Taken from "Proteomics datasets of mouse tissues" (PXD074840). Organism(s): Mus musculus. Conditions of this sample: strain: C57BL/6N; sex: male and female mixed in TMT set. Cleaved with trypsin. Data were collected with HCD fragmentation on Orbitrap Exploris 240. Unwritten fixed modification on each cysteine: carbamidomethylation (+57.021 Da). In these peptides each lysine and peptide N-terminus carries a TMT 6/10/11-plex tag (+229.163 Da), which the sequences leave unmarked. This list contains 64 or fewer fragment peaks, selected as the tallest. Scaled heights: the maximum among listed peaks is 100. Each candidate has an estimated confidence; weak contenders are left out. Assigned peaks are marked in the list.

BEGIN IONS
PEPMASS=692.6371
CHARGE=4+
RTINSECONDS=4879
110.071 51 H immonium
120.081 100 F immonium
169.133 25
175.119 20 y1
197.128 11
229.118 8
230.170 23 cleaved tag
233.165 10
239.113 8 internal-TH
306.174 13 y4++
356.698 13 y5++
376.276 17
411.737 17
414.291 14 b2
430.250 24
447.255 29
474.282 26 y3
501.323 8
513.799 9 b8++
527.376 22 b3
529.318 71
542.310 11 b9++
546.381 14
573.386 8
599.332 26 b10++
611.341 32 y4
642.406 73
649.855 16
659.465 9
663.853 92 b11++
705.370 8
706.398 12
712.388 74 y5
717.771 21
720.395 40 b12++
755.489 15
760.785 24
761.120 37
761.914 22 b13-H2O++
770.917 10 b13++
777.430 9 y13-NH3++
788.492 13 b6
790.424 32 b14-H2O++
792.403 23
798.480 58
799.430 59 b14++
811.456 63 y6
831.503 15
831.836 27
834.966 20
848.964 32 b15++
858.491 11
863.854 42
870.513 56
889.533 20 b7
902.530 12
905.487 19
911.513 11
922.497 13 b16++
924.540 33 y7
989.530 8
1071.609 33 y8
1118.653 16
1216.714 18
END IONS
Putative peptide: IAIFGGTHGNELTGVFLVTHWLR
Posterior probability: 0.99
Modifications: only the fixed ones
Chemical formula: C127[13C]4H200N33[15N]O32
Error: +0.7 ppm
Matched intensity: 53%
Protein: Aspartoacylase (Aspa, Q8R3P0)
Location: 13-35
Measured neutral mass: 2766.519 Da